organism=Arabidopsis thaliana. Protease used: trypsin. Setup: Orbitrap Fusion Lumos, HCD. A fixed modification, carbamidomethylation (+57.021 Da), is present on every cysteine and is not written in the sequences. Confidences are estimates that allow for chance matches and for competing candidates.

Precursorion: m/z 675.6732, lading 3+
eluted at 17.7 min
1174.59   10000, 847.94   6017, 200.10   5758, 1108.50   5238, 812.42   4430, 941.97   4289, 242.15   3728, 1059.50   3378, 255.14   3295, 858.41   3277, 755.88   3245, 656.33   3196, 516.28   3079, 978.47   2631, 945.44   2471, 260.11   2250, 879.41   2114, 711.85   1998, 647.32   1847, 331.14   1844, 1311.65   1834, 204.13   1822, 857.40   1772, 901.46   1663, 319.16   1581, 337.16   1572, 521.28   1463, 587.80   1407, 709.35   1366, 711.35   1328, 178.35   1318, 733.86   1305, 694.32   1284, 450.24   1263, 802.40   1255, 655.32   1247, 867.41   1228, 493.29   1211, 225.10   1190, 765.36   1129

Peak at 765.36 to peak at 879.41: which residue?
The two peaks differ by 114.05; this matches asparagine (N), residue mass 114.04.

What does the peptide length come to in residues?
The peptide is 20 residues long.

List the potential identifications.
AAGMALAQHPVVNASCKDGK (99%)

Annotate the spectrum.
200.10 is b3, 204.13 is y2, 260.11 is AGM internal, 319.16 is y3, 331.14 is b4, 337.16 is AQH internal, 450.24 is LAQH internal, 587.80 is y11^2, 647.32 is y12-H2O^2, 656.33 is y12^2, 694.32 is y6, 711.35 is y13-H2O^2, 711.85 is y13-NH3^2, 755.88 is y14^2, 765.36 is y7, 812.42 is y15^2, 847.94 is y16^2, 879.41 is y8, 941.97 is y18^2, 978.47 is y9, 1174.59 is y11, 1311.65 is y12

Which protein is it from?
Dihydrolipoyllysine-residue acetyltransferase component 4 of pyruvate dehydrogenase complex, chloroplastic (LTA2, Q9SQI8), residues 316 to 335 (shared; other genes: 2).

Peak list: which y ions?
y2, y3, y6, y7, y8, y9, y11, y12, y14, y15, y16 and y18.